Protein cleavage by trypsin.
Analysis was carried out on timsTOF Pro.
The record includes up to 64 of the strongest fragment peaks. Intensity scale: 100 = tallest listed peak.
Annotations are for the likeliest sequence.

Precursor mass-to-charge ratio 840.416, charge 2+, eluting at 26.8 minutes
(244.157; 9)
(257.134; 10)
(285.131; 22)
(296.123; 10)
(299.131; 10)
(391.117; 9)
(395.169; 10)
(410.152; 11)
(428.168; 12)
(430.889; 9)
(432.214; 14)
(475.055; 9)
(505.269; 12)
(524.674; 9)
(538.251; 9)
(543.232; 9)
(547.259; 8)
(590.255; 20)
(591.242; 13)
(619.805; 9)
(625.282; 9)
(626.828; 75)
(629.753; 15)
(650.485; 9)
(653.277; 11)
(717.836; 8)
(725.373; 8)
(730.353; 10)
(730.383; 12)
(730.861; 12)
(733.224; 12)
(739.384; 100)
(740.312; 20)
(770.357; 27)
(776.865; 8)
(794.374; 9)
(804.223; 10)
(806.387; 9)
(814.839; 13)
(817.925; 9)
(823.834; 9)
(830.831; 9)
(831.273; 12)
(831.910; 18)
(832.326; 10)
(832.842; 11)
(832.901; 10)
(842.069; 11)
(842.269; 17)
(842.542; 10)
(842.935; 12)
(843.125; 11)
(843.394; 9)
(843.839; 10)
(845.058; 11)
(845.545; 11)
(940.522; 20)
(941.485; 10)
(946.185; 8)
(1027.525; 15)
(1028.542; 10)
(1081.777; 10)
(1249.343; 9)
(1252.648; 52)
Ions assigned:
m/z 432.21: y3+
m/z 730.38: y6+
m/z 1252.65: y11+
m/z 626.83: y11++
m/z 739.38: y13++
m/z 428.17: b4+
m/z 653.28: b6+
m/z 740.31: b7+
m/z 505.27: y9-H2O++
m/z 730.86: y13-NH3++
m/z 625.28: a6+
Matches: {"DSPQPQSPLAQVQER": "90%"}
PTMs: none
Chemical formula: C70H114N22O26
Theoretical neutral mass: 1678.8275 Da
Explained intensity: 35%
Cleavages seen: 6 of 14
Observed mass: 1678.817 Da